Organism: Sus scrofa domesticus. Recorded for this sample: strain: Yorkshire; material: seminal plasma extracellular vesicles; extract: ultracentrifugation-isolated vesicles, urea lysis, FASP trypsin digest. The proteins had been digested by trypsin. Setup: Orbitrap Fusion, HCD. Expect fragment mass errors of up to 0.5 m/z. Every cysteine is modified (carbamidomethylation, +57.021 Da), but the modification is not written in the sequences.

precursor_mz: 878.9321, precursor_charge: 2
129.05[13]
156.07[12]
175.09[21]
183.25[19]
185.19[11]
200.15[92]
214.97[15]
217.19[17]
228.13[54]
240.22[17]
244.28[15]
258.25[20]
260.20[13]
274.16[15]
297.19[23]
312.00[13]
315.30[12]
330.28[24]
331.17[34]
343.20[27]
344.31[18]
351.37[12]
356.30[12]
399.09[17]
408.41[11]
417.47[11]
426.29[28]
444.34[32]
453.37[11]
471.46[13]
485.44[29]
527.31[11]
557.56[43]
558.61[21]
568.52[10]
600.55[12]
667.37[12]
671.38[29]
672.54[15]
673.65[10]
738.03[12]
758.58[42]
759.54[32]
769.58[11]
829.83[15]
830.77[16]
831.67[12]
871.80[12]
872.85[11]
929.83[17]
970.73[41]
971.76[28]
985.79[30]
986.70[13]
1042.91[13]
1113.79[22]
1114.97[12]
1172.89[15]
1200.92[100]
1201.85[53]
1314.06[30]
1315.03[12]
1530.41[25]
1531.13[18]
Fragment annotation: 175.09 is y_1 | 485.44 is y_3 | 671.38 is y_5 | 758.58 is y_6 | 871.80 is y_7 | 985.79 is y_8 | 1113.79 is y_9 | 1200.92 is y_10 | 1314.06 is y_11 | 228.13 is b_2 | 315.30 is b_3 | 444.34 is b_4 | 557.56 is b_5 | 297.19 is b_3-H2O | 426.29 is b_4-H2O | 200.15 is a_2 | 558.61 is b_5 iso1 | 672.54 is y_5 iso1 | 986.70 is y_8 iso1 | 1114.97 is y_9 iso1 | 1201.85 is y_10 iso1 | 1315.03 is y_11 iso1
Sequence: NISEISQNLSGEYFR
Certainty: confident
Elemental formula: C76H117N21O27
Mass error: +3.9 ppm
Cleavages seen: 11 of 14
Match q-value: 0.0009
Organism: Sus scrofa
Precursor neutral mass: 1755.850 Da
Residues whose order the peaks leave open: N1-I2, G11-E12, Y13-F14